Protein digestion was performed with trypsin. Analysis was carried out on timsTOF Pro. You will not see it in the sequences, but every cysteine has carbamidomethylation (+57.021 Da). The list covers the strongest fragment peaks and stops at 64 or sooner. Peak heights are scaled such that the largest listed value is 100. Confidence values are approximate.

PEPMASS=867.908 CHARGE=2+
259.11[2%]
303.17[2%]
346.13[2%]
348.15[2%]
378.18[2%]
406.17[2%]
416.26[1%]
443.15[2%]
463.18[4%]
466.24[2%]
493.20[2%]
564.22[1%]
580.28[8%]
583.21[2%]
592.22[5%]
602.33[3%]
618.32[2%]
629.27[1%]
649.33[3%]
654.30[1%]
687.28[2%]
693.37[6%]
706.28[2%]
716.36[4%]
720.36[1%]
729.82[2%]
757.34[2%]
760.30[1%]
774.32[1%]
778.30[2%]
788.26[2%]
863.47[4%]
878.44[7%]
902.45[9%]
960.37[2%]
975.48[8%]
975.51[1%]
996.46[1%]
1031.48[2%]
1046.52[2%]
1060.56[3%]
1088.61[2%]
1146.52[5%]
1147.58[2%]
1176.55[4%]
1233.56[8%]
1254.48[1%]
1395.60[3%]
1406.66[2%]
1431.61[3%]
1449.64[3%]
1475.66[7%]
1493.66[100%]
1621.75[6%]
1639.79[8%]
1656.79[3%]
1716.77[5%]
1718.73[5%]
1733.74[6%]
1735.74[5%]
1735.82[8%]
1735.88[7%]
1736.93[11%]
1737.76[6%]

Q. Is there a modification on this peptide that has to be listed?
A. The answer is no.

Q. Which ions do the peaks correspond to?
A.
416.26  y3
602.33  y5
716.36  y6
902.45  y7
1031.48  y8
1146.52  y9
1233.56  y10
1493.66  y12
1621.75  y13
1475.66  y12-H2O
348.15  internal PYS
592.22  internal PYSDE
778.30  internal PYSDEW

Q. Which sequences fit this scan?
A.
  LQPYSDEWNADIQR (prob. 0.99)

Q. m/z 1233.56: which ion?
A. m/z 1233.56 is identified as y10, representing the last 10 residues (SDEWNADIQR), charge 1+.

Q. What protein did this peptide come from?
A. Apolipoprotein A-IV (LOC110520383, A0A8C7PIE9, Oncorhynchus mykiss), residues 118 to 131 (shared; other genes: 2).

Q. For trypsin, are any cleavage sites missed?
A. No missed cleavages.